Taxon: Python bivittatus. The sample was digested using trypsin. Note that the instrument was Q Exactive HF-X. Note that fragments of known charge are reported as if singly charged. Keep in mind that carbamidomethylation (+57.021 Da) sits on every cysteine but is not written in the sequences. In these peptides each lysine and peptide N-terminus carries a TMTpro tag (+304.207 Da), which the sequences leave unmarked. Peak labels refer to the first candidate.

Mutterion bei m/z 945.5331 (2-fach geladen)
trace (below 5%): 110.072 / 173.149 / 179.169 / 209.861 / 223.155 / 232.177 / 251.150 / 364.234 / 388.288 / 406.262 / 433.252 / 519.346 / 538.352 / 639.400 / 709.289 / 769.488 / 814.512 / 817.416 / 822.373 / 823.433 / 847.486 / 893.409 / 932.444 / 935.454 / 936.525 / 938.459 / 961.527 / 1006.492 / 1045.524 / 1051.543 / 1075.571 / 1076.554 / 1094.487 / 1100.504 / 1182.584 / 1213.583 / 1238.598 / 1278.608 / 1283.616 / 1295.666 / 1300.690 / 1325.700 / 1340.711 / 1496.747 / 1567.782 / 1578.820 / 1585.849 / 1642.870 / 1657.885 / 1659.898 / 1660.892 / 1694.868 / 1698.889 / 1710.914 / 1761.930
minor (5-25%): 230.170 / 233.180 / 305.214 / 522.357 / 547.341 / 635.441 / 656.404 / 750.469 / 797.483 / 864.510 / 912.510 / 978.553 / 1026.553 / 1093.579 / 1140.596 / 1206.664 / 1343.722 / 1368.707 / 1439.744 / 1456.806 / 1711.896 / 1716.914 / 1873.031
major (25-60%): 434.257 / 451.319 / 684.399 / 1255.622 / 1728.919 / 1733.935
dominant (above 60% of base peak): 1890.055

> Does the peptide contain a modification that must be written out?
Nope.

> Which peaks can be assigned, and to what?
110.072 immonium H, 223.155 int(LH-CO), 251.150 int(LH), 305.214 tag ion, 364.234 int(LHL), 406.262 a1, 434.257 b1, 451.319 y1, 519.346 a2, 522.357 y2, 547.341 b2, 635.441 y3, 656.404 a3, 684.399 b3, 750.469 y4, 769.488 a4, 797.483 b4, 847.486 y5-NH3, 864.510 y5, 912.510 b5, 936.525 precursor-H2O++, 961.527 y6-NH3, 978.553 y6, 1026.553 b6, 1075.571 y7-H2O, 1076.554 y7-NH3, 1093.579 y7, 1140.596 b7, 1206.664 y8, 1238.598 b8-NH3, 1255.622 b8, 1325.700 y9-H2O, 1340.711 a9, 1343.722 y9, 1368.707 b9, 1439.744 b10, 1456.806 y10, 1890.055 precursor

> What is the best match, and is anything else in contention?
ELHLDNNDLAK
Estimated probability: 99%

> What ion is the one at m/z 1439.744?
The peak at m/z 1439.744 belongs to b10, i.e. the first 10 residues (ELHLDNNDLA), charge 1+.

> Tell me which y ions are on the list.
y1, y2, y3, y4, y5, y6, y7, y8, y9 and y10.